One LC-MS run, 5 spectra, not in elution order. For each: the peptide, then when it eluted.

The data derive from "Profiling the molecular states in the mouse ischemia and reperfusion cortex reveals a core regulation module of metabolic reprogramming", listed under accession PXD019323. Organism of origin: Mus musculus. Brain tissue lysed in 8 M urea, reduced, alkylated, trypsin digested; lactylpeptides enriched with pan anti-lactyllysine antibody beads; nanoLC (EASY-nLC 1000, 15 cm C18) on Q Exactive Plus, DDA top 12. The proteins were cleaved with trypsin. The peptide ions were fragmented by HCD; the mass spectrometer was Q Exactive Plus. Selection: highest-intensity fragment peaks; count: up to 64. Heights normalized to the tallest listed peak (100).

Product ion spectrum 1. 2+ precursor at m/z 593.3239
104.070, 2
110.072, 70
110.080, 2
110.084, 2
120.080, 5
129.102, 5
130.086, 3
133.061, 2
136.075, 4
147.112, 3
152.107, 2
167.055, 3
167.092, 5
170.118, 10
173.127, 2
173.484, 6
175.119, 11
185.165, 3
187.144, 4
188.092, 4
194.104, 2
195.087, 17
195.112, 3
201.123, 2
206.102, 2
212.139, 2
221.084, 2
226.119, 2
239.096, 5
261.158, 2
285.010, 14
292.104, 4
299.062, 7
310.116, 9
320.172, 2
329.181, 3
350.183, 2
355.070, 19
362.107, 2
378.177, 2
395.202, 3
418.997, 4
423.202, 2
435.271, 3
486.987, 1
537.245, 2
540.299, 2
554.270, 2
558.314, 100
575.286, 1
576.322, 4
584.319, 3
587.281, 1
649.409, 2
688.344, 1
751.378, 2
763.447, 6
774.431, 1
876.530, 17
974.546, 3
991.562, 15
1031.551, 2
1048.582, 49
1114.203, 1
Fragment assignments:
imm(H)	110.072
imm(F)	120.080
a2+	167.092
y1+	175.119
b2+	195.087
b3-H2O+	292.104
b3+	310.116
internal NK[hydroxyisobutyryl]	329.181
b4+	423.202
y3+	435.271
b5+	537.245
precursor-H2O++	584.319
y4+	649.409
b6+	751.378
y5+	763.447
y6+	876.530
y7-NH3+	974.546
y7+	991.562
y8-NH3+	1031.551
y8+	1048.582
Interpretation: HGDLNK[hydroxyisobutyryl]FLR - very likely, 90%
Recorded at 22.5 min

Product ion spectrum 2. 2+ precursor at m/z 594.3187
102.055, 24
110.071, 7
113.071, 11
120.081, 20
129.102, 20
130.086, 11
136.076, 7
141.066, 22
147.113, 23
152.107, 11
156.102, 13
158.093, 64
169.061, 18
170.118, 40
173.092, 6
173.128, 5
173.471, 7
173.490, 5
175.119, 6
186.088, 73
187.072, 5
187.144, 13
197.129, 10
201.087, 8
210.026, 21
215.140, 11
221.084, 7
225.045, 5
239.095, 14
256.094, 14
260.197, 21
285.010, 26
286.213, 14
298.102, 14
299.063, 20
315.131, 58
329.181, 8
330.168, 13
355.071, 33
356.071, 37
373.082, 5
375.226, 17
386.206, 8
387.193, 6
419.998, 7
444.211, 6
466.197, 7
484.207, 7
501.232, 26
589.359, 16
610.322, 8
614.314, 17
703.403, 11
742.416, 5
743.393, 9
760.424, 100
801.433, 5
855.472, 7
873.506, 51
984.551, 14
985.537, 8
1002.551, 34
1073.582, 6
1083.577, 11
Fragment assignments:
imm(E)	102.055
y1-H2O+	129.102
y1-NH3+	130.086
y1+	147.113
a2+	158.093
b2-NH3+	169.061
internal AE-CO	173.092
b2+	186.088
internal AE	201.087
y2+	260.197
b3-NH3+	298.102
b3+	315.131
internal NK[hydroxyisobutyryl]	329.181
internal K[hydroxyisobutyryl]D	330.168
y3+	375.226
internal GNK[hydroxyisobutyryl]	386.206
internal NK[hydroxyisobutyryl]D	444.211
internal GNK[hydroxyisobutyryl]D	501.232
y4+	589.359
y5+	703.403
y6-H2O+	742.416
y6-NH3+	743.393
y6+	760.424
y7+	873.506
y8+	1002.551
y9+	1073.582
Interpretation: NAEIGNK[hydroxyisobutyryl]DIK - very likely, 90%
Recorded at 14.5 min

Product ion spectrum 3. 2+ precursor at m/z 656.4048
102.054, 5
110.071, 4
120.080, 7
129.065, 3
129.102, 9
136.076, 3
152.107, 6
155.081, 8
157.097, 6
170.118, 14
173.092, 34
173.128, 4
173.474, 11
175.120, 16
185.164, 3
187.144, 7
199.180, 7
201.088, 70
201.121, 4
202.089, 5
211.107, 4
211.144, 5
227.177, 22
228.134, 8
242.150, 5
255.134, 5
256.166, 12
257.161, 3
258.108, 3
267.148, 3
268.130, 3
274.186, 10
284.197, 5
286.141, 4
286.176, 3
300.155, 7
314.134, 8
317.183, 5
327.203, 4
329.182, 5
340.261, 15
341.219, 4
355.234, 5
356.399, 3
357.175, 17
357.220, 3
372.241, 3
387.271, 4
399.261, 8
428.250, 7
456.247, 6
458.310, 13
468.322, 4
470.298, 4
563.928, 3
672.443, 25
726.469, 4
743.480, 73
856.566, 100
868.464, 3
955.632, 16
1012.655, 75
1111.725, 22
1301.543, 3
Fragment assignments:
imm(E)	102.054
internal VG-CO	129.102
internal VG	157.097
a2+	173.092
y1+	175.120
b2+	201.088
b2+ isotope	202.089
internal VGV	256.166
y2-NH3+	257.161
internal EVG-H2O	268.130
y2+	274.186
internal VIA	284.197
internal EVG	286.141
internal AK[hydroxyisobutyryl]	286.176
b3+	300.155
a4+	329.182
internal GVIA	341.219
b4+	357.175
y6++	372.241
y3+	387.271
internal IAK[hydroxyisobutyryl]	399.261
a5+	428.250
b5+	456.247
y4+	458.310
internal IAK[hydroxyisobutyryl]A	470.298
y5+	672.443
y6+	743.480
y7+	856.566
y8+	955.632
y9+	1012.655
y10+	1111.725
Interpretation: AEVGVIAK[hydroxyisobutyryl]ALVR - very likely, 90%
Recorded at 36.2 min

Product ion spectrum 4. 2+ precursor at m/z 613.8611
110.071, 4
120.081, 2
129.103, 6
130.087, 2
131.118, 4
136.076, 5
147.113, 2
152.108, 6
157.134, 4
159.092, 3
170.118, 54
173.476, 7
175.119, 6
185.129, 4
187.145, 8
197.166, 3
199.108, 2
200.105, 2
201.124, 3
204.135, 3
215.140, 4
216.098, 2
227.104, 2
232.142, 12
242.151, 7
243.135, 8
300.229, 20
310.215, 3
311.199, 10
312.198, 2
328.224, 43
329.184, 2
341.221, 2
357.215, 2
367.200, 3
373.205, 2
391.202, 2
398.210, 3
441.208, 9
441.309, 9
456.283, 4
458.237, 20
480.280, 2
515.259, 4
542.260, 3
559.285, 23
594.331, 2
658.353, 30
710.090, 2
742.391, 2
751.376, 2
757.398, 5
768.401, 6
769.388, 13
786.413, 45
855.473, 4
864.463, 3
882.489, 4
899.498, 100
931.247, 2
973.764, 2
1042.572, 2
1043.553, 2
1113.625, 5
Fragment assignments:
y1+	175.119
internal TP	199.108
internal VT	201.124
internal PE	227.104
y2+	232.142
internal LQ	242.151
a2+	300.229
b2-H2O+	310.215
b2-NH3+	311.199
b2+	328.224
internal QVT	329.184
internal LQV	341.221
y4-NH3+	441.208
b3+	441.309
internal K[hydroxyisobutyryl]LQ	456.283
y4+	458.237
y5-NH3+	542.260
y5+	559.285
y6+	658.353
y7-H2O+	768.401
y7-NH3+	769.388
y7+	786.413
y8+	899.498
y9+	1113.625
Interpretation: LK[hydroxyisobutyryl]LQVTPEGR - very likely, 90%
Recorded at 22.8 min

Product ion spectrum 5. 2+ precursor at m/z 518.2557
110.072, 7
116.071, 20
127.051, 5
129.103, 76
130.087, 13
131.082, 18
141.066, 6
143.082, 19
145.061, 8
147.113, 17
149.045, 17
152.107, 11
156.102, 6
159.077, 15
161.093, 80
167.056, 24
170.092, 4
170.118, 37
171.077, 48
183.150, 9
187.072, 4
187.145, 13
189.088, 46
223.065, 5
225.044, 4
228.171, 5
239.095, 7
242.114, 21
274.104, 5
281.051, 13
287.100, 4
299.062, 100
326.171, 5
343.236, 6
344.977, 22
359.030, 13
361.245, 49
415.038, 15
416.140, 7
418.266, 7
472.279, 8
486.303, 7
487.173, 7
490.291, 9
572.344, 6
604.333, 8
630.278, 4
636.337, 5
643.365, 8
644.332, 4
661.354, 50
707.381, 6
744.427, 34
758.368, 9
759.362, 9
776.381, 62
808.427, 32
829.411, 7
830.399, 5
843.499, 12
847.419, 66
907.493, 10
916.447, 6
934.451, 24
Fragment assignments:
y1-H2O+	129.103
y1-NH3+	130.087
internal SA-CO	131.082
internal SA-H2O	141.066
y1+	147.113
internal SA	159.077
a2+	161.093
b2-H2O+	171.077
internal AD	187.072
b2+	189.088
b3-H2O+	242.114
internal SAD	274.104
internal DGN	287.100
y2-H2O+	343.236
y2+	361.245
internal DGNE	416.140
y3-H2O+	472.279
y3+	490.291
y4+	604.333
y5-NH3+	644.332
y5+	661.354
y6-H2O+	758.368
y6-NH3+	759.362
y6+	776.381
y7-H2O+	829.411
y7-NH3+	830.399
y7+	847.419
y8-H2O+	916.447
y8+	934.451
Interpretation: TSADGNEK[hydroxyisobutyryl]K - very likely, 90%
Recorded at 5.2 min